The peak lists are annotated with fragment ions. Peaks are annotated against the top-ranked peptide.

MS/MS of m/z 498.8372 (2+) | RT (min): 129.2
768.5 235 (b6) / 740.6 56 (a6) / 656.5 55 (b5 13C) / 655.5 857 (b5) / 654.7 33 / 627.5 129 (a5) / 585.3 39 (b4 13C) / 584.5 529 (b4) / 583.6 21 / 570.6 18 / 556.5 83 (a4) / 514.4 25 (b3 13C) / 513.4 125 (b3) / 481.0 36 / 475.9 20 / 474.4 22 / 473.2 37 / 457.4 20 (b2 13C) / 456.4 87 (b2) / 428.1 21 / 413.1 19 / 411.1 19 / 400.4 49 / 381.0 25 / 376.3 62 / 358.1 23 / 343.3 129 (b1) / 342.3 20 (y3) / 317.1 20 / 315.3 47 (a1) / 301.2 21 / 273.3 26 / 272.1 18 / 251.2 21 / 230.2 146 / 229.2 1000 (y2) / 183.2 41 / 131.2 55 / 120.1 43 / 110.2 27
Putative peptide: (+229.16)-LLGAALPL
P(correct): 99%
Modifications: a TMT 6/10/11-plex tag on the N-terminus
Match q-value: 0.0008
From protein: Myb-binding protein 1A (MYBBP1A, Q9BQG0)
Species: Homo sapiens
Precursor neutral mass: 995.660 Da
Termini: one end was not made by the enzyme

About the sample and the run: This one is from Homo sapiens. The peptides come from proteins digested with trypsin. Instrument: Orbitrap Fusion (fragmentation by HCD). Fragment tolerance: 0.5 m/z.